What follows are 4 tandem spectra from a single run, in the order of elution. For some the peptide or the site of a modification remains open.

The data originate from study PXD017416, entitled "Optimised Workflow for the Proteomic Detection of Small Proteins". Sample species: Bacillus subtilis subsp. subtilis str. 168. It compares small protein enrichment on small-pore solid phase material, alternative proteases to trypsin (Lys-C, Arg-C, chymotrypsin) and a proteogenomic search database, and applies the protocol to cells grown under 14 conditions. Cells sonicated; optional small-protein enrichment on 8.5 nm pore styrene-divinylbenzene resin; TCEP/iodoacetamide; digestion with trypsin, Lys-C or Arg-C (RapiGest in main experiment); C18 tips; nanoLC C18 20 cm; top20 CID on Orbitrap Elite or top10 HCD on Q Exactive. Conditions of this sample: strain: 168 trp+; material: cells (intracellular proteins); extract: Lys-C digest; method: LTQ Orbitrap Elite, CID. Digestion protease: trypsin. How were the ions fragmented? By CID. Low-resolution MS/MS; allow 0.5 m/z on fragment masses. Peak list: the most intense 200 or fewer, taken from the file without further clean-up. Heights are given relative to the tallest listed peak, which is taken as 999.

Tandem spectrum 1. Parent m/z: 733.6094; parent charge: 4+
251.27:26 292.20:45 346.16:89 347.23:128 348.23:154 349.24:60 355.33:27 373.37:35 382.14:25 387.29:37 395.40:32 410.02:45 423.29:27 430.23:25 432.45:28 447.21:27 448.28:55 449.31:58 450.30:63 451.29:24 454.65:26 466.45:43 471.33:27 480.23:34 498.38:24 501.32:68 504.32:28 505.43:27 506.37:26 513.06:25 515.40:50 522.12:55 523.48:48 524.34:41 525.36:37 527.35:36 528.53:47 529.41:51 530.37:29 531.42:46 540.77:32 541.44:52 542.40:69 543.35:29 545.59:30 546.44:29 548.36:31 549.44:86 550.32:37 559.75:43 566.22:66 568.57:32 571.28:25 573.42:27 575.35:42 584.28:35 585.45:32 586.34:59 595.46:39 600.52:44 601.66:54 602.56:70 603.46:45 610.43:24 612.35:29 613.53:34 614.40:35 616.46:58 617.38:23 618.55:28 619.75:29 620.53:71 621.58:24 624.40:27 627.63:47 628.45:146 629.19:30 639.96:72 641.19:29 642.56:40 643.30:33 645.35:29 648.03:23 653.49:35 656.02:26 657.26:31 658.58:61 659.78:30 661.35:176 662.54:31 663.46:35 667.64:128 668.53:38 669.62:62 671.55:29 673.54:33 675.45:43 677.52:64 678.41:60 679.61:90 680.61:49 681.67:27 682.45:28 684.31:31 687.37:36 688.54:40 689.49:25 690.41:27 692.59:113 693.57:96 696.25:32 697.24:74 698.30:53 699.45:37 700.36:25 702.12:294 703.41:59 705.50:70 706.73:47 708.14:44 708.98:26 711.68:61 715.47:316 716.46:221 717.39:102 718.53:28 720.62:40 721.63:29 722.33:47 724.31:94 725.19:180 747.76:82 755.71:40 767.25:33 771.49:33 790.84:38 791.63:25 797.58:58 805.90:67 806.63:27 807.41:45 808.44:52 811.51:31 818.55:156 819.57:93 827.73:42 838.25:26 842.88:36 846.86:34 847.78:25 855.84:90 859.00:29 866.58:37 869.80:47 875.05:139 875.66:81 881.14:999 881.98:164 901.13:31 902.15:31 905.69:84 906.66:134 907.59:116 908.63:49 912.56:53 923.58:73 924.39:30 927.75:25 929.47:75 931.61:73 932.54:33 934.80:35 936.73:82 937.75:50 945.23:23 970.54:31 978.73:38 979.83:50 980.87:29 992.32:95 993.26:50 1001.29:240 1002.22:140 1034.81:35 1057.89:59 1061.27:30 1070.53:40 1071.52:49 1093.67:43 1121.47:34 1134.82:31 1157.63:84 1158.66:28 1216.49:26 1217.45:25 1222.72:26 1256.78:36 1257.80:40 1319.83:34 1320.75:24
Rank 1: YKPTSN(deam)GRRGMTTSDFAEITTDKPEK
Assignment confidence: medium, 70%
Also possible: YKPTSNGRR(cit)GMTTSDFAEITTDKPEK, very low, 10%; YKPTSNGR(cit)RGMTTSDFAEITTDKPEK, very low, 5%
The site of the modification is ambiguous.
Precursor neutral mass: 2930.408 Da
Labelled peaks, assuming the first: y3 = 373.37, a5 = 549.44, y5 = 616.46, y5 isotope = 617.38, b6 = 692.59, y20+++ = 747.76, y7 = 818.55, y7 isotope = 819.57, y24+++ = 881.14, b8 = 905.69, y8 = 931.61, y8 isotope = 932.54, b17++ = 936.73, b18-H2O++ = 992.32, b18++ = 1001.29

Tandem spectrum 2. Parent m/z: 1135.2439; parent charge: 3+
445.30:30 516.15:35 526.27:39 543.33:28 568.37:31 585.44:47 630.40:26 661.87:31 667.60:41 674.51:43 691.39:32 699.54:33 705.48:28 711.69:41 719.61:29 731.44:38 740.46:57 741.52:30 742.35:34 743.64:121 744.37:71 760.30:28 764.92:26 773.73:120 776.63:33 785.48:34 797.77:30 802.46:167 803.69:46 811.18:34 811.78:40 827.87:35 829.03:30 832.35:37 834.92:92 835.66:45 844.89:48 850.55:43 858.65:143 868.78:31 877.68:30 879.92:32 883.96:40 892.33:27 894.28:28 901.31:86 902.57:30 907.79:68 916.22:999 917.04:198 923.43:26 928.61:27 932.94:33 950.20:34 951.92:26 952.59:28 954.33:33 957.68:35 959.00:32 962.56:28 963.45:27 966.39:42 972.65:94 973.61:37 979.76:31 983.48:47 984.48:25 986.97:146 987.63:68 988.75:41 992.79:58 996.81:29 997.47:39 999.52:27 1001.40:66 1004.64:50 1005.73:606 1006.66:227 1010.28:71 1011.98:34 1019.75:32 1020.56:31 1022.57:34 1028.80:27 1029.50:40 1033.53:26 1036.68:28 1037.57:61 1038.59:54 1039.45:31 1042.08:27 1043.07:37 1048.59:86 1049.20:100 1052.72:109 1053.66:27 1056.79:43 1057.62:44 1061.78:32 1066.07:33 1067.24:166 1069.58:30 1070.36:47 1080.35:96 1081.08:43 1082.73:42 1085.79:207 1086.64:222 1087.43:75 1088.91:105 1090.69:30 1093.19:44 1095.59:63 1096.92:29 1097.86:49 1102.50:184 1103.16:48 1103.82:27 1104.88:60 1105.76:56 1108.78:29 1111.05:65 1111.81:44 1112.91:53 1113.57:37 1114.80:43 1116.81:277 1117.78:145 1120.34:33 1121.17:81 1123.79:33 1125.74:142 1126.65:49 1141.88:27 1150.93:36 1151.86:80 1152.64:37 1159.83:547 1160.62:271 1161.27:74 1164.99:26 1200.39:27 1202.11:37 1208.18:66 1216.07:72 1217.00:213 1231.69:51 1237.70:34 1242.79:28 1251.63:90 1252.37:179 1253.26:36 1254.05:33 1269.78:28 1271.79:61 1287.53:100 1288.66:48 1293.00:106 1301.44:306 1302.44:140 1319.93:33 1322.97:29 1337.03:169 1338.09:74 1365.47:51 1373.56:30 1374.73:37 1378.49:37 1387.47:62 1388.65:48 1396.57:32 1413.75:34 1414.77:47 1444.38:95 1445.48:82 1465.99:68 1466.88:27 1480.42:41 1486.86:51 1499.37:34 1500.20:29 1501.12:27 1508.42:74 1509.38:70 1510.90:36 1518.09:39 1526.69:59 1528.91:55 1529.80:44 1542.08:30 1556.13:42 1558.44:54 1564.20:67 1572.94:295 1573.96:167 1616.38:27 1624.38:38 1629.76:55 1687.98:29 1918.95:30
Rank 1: RAGYTAVISHR(cit)SGETEDSTIADIAVATNAGQIK
Assignment confidence: low, 55%
Also possible: RAGYTAVISHRSGETEDSTIADIAVATNAGQIK picked at isotope +1, very low, 5%
Either deamidation, or the instrument picked a heavier isotope.
Precursor neutral mass: 3402.710 Da
Labelled peaks, assuming the first: y4 = 445.30, y6 = 630.40, y7 = 731.44, y15++ = 743.64, y8 = 802.46, b17++ = 916.22, y10 = 972.65, y10 isotope = 973.61, b31+++ = 1049.20, y21++ = 1052.72, b20++ = 1067.24, y11 = 1085.79, b32+++ = 1086.64, b21++ = 1102.50, b22++ = 1159.83, b23++ = 1217.00, b24++ = 1252.37, y13 = 1271.79, b25++ = 1301.44, b26++ = 1337.03, b14 = 1486.86, y16 or b31++ = 1572.94, y17 = 1687.98, b18 = 1918.95

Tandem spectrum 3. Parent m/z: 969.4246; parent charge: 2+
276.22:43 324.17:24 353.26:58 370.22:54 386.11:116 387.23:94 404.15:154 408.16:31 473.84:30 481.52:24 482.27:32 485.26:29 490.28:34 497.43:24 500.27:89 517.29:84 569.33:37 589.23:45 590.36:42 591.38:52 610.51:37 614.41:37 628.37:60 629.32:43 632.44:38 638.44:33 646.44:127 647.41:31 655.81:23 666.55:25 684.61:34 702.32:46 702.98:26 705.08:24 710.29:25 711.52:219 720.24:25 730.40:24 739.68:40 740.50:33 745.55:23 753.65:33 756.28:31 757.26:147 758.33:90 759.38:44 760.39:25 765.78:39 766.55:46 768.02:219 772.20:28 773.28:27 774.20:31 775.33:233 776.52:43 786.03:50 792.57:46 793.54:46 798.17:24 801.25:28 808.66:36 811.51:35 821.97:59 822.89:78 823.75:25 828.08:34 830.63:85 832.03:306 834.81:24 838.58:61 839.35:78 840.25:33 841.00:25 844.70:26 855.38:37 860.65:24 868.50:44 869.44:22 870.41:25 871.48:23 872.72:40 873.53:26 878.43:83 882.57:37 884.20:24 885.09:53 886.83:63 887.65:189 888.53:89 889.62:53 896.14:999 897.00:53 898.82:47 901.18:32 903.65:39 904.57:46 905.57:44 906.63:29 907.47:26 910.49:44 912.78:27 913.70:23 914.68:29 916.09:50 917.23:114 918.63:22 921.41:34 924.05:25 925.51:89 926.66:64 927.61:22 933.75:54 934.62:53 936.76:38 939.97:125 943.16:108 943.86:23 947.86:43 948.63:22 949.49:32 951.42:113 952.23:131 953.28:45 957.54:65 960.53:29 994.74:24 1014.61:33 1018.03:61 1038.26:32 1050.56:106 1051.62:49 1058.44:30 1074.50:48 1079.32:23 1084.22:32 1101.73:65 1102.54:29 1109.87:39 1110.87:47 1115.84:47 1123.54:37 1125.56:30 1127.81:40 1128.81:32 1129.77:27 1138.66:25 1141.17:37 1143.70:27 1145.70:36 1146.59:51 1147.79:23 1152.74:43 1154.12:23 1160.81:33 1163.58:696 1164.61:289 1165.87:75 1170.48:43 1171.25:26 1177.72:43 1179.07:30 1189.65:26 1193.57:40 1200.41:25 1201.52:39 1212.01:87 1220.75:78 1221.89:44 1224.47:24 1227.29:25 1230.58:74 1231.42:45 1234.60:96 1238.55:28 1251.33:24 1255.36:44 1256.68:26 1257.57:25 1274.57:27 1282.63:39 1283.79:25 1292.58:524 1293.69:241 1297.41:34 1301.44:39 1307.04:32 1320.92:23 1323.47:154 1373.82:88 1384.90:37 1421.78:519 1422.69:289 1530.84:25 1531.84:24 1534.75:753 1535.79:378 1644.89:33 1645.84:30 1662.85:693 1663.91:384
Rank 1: DYETFHQEIEELQQE
Assignment confidence: high, 99%
Cleavages seen: 11 of 14
Precursor neutral mass: 1936.835 Da
Order taken from the database: D1-Y2, T4-F5, H6-Q7
Labelled peaks: y2 = 276.22, y3-H2O = 386.11, y3 = 404.15, b3 = 408.16, y4-NH3 = 500.27, y4 = 517.29, y5 = 646.44, y5 isotope = 647.41, b11++ = 711.52, y6-H2O or y12-H2O++ = 757.26, b12++ = 768.02, y6 or b6-H2O = 775.33, y13++ = 830.63, b13++ = 832.03, b14++ = 896.14, b7 = 921.41, b8 = 1050.56, b8 isotope = 1051.62, b9-NH3 = 1146.59, b9 = 1163.58, b9 isotope = 1164.61, b10-H2O = 1274.57, y10 = 1282.63, y10 isotope = 1283.79, b10 = 1292.58, b10 isotope = 1293.69, b11 = 1421.78, b11 isotope = 1422.69, y12 = 1530.84, y12 isotope = 1531.84, b12 = 1534.75, b12 isotope = 1535.79, b13 = 1662.85, b13 isotope = 1663.91

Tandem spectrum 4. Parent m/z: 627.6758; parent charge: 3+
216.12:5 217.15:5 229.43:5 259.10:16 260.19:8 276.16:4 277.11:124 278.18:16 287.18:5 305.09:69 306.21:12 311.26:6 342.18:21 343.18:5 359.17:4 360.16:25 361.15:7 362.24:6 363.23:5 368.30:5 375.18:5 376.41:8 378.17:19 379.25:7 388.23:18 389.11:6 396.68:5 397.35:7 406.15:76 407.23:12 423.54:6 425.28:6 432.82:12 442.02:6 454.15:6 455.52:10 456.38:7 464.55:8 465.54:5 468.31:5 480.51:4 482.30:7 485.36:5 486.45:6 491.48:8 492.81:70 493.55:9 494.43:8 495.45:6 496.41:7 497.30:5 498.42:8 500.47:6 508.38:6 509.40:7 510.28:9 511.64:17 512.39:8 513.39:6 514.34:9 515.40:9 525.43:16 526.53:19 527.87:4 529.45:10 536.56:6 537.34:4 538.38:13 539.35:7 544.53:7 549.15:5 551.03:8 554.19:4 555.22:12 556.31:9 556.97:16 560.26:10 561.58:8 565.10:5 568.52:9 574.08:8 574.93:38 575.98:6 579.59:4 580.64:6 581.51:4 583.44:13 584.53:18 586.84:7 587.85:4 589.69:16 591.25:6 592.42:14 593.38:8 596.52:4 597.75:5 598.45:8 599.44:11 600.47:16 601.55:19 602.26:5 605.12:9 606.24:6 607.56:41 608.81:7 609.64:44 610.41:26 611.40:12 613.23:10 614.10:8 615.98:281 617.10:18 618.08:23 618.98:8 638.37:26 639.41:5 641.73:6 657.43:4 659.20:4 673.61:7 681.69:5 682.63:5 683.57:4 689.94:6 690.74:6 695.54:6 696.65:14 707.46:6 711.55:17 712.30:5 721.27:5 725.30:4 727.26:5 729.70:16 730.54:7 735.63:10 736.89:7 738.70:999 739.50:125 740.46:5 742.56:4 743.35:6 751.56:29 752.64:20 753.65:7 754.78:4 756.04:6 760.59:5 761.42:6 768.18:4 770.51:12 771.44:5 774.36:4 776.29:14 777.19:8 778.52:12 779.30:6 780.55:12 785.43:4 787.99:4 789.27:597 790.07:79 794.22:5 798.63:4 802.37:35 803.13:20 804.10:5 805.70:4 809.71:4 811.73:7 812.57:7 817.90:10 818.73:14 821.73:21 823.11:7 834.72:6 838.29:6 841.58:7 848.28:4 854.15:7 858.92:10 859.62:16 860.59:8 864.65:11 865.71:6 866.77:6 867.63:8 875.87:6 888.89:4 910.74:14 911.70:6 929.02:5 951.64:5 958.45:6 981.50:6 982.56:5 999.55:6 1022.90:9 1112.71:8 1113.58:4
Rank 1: (+26)-DYTPQEVSAIILQHLK
Assignment confidence: very low, 35%
Precursor neutral mass: 1880.006 Da
Labelled peaks: a2 = 277.11, b2 = 305.09, b3 = 406.15, b3 isotope = 407.23, y13+++ = 492.81, y5 = 638.37, y5 isotope = 639.41, y13++ = 738.70, y6 = 751.56, y14++ = 789.27, b14-H2O++ = 802.37